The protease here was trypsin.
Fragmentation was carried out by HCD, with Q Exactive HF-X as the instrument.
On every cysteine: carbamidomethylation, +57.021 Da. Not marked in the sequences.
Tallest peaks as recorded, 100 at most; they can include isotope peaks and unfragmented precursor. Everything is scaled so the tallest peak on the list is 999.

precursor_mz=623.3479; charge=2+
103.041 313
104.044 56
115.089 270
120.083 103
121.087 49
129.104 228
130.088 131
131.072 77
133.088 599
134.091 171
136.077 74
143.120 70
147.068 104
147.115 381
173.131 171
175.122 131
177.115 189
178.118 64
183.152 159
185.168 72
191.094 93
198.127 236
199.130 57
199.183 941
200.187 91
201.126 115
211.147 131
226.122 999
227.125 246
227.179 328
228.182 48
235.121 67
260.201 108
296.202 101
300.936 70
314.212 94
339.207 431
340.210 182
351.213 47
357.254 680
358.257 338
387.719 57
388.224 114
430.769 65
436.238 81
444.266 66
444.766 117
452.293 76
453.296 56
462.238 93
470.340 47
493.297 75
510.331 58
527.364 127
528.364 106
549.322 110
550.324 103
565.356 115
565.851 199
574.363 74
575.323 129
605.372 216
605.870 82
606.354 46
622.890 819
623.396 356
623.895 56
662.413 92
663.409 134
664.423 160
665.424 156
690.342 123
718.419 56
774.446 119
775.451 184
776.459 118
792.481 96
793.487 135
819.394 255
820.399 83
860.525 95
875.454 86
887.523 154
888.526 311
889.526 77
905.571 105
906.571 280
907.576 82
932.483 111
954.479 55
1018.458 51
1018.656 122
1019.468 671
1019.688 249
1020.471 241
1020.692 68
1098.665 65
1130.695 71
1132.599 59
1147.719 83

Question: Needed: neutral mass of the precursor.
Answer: Take the m/z, subtract 1.00728, multiply what remains by 2, and you get 1244.681 Da.

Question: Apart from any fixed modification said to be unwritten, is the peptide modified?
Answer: No, nothing to report.

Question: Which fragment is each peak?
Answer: y1 +R 175.122; y4 +TAD 462.238; y5 +I 575.323; y7 +ED 819.394; y8 +I 932.483; y10 +IS 1132.599; b2 +II 227.179; b3 +S 314.212; b3-H2O 296.202; a2 199.183; a2 M+1 200.187; b2 M+1 228.182; y7 M+1 820.399

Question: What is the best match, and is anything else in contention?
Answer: IISIEDITADR
Confidence: 99%

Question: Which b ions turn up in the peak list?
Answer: b2 and b3.

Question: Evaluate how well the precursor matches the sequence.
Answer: The theoretical m/z is 623.3379, which gives an error of +16.1 ppm.

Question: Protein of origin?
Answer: ABC transporter ATP-binding protein (MX635_10455, A0AAW8RBL5, Carnobacterium divergens), residues 208 to 218 (not unique: other genes encoding it, 1).